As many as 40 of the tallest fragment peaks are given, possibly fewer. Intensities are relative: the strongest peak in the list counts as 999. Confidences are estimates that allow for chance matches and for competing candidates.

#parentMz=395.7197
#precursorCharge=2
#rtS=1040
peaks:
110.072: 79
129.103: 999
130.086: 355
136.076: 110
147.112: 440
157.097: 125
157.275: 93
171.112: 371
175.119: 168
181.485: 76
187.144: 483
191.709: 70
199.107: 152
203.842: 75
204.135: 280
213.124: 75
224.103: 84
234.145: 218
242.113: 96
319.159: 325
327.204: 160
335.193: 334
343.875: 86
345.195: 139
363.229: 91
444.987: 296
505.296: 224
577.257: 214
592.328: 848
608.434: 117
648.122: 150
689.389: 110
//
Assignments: 129.103 [y1-H2O], 130.086 [y1-NH3], 147.112 [y1], 171.112 [a2], 199.107 [b2], 224.103 [internal PSG-H2O], 234.145 [y2], 242.113 [internal PSG], 335.193 [y3], 345.195 [y7²⁺], 505.296 [y5], 592.328 [y6], 689.389 [y7]
Match: TPSGITSK (confidence 0.99)
Calculated mass: 789.4232 Da
Intensity explained: 59%
From protein: Flagellar protein FlbB (FUT82_14760, A0A0B7GTV2)

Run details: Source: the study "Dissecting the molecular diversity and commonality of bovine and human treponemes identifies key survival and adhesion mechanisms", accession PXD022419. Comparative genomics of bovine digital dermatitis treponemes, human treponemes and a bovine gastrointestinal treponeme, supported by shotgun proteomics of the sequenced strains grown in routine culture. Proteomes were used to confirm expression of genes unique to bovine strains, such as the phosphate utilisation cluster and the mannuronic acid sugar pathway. Sample conditions: material: cell pellet. Peptides were produced with trypsin as the protease. The instrument in this experiment was Q Exactive.